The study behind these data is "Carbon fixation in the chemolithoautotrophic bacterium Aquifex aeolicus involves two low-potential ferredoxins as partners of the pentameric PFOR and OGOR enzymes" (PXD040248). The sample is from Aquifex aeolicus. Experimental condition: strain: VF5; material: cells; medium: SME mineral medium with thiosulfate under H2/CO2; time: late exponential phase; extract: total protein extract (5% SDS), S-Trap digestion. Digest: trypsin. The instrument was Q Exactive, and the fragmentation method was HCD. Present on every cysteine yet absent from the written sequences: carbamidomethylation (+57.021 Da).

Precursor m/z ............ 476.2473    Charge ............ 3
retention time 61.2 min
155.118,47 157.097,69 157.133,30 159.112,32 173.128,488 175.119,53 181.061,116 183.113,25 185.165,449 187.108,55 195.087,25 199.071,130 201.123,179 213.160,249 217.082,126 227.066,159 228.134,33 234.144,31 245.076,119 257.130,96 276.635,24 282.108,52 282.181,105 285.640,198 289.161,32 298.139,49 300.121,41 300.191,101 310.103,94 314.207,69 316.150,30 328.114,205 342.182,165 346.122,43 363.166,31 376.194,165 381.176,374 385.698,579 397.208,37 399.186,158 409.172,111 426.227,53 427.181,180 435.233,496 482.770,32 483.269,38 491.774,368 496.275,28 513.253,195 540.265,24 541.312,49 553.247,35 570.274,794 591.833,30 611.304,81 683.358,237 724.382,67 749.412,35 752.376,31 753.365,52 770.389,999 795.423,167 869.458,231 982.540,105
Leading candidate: EDTVLVSIGHSNR
Posterior probability: 99%
Elemental formula: C59H99N19O22; Error: -0.8 ppm; Explained intensity: 82%; Backbone bonds with an ion: 11 of 12; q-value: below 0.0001; Source protein: cysteine desulfurase (nifS2, O66947); Neutral mass: 1425.720 Da
Interpreted peaks:
- int. VS-CO, 159.112
- int. TV-CO, 173.128
- y1, 175.119
- int. TV-H2O, 183.113
- int. VL-CO, 185.165
- int. VS, 187.108
- int. GH, 195.087
- int. TV, 201.123
- int. VL, 213.160
- a2, 217.082
- b2-H2O, 227.066
- b2, 245.076
- y4++, 257.130
- y5-H2O++, 276.635
- int. LVS-H2O, 282.181
- y5++, 285.640
- y2, 289.161
- int. DTV-H2O, 298.139
- int. LVS, 300.191
- int. TVL, 314.207
- int. DTV, 316.150
- b3-H2O, 328.114
- y6++, 342.182
- b3, 346.122
- y3, 376.194
- y7++, 385.698
- y8-H2O++, 426.227
- b4-H2O, 427.181
- y8++, 435.233
- y9-H2O++, 482.770
- y9-H2O++ iso1, 483.269
- y9++, 491.774
- y4, 513.253
- b5-H2O, 540.265
- y10++, 541.312
- y5-NH3, 553.247
- y5, 570.274
- y11++, 591.833
- y6, 683.358
- y7-H2O, 752.376
- y7-NH3, 753.365
- y7, 770.389
- y8, 869.458
- y9, 982.540